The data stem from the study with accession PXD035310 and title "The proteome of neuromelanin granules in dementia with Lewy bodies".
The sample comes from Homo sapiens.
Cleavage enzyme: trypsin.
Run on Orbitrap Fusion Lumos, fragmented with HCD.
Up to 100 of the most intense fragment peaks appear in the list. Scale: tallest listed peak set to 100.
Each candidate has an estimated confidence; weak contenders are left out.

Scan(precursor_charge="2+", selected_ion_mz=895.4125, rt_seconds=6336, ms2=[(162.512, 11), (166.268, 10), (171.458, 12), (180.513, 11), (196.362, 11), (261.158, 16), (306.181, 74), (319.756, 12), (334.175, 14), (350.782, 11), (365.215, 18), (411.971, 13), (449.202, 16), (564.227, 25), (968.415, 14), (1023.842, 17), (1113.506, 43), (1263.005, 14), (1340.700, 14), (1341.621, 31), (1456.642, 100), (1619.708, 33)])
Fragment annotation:
1456.642: y12
306.181: a2
1113.506: y9
1619.708: y13
1341.621: y11
564.227: b4
365.215: y3
449.202: b3
334.175: b2
Best candidate: [Carbamidomethyl]-LYDDIDFDIEEFAK (prob. 30%) or another sequence or form (prob. 70%)